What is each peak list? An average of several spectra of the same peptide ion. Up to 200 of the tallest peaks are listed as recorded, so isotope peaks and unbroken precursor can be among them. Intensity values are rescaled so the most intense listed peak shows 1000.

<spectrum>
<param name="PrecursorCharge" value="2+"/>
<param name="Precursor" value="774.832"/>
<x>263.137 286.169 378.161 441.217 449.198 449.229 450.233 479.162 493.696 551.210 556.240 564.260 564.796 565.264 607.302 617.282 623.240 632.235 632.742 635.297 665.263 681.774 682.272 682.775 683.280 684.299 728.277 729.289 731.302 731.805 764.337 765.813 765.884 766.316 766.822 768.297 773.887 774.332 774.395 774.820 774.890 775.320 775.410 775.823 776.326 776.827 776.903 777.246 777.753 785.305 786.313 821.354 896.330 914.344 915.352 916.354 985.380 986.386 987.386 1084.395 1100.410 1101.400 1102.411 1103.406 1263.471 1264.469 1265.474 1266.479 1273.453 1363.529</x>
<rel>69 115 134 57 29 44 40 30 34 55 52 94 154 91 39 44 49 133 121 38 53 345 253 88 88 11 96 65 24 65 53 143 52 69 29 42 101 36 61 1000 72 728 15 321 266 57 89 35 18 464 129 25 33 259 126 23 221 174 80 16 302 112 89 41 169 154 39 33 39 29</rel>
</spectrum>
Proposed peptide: SVVYDAEGGDDHER (almost certain)
Chemical formula: C63H93N19O27
Calculated monoisotopic mass: 1547.6488 Da
Intensity explained: 86%
Bond coverage: 11 of 13
Order taken from the database: G9-D10, E13-R14
Peak labels:
precursor 2+	774.820
precursor 2+ 13C	775.320
y7	785.305
y12 2+	681.774
precursor 2+ 13C2	775.823
y10	1100.410
precursor 2+ 13C3	776.326
y8	914.344
y12 2+ 13C	682.272
y9	985.380
y9 13C	986.386
y11	1263.471
y11 13C	1264.469
precursor-H2O 2+	765.813
internal VYD	378.161
y11 2+	632.235
y7 13C	786.313
y8 13C	915.352
y11 2+ 13C	632.742
b3	286.169
y10 13C	1101.400
y6	728.277
b5	564.260
y10 13C2	1102.411
y12 2+ 13C3	683.280
y12 2+ 13C2	682.775
y9 13C2	987.386
internal VY	263.137
precursor-H2O 2+ 13C	766.316
y6 13C	729.289
y3	441.217
b7	764.337
y4	556.240
b12 2+	623.240
b6-H2O	617.282
b4	449.229
y10 13C3	1103.406
a6	607.302
y11 13C2	1265.474
b6	635.297
y11 13C3	1266.479
y8-H2O	896.330
precursor-H2O 2+ 13C2	766.822
internal VYDA	449.198
b8	821.354
y13 2+	731.302
y8 13C2	916.354

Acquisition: The biological source of the sample is Zea mays. Ion dissociation was performed by CID.